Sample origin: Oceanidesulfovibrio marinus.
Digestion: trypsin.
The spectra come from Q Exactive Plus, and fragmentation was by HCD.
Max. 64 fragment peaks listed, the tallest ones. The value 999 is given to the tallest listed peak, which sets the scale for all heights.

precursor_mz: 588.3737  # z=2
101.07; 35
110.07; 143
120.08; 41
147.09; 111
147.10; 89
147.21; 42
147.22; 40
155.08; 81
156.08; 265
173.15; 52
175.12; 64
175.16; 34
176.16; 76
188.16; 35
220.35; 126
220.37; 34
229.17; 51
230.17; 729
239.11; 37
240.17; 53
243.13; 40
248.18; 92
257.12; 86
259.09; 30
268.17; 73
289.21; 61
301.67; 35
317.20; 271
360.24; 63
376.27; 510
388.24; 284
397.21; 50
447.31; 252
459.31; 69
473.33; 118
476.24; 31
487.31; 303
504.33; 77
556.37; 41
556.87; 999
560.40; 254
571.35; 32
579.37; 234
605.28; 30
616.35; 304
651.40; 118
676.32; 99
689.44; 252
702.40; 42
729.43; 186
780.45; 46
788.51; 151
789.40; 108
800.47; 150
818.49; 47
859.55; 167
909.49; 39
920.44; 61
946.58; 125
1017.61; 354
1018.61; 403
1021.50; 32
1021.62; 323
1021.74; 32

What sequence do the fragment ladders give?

In neutral form, the 2+ precursor at m/z 588.3737 has a mass of 1174.733 Da.

For the y series, read from the C-terminus and start from water plus a proton (19.018):
y1 376.27: +357.25 = K(+229.16)
y2 447.31: +71.04 = A
y3 560.40: +113.09 = L/I
y4 689.44: +129.04 = E
y5 788.51: +99.07 = V
y6 859.55: +71.04 = A
Delta mass, final y ion to intact peptide (MH+): 316.19 = S with the terminal +229.16

Reading from the N-terminal end, the b series starts at a proton (1.007):
b1 317.20: +316.19 = S with the terminal +229.16
b2 388.24: +71.04 = A
b3 487.31: +99.07 = V
b4 616.35: +129.04 = E
b5 729.43: +113.08 = L/I
b6 800.47: +71.04 = A
Gap from the last b ion to MH+ - H2O: 357.26 = K(+229.16)

The matched sequence, (tmt)-SAVELAK(tmt), has a theoretical mass of 1174.733 Da. Telling L from I takes more than these masses.

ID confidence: 99%
Peak identities: 376.27 [y1], 447.31 [y2], 560.40 [y3], 689.44 [y4], 788.51 [y5], 859.55 [y6], 317.20 [b1], 388.24 [b2], 487.31 [b3], 616.35 [b4], 729.43 [b5], 800.47 [b6], 289.21 [a1], 360.24 [a2], 459.31 [a3], 579.37 [parent-H2O++], 230.17 [tag ion]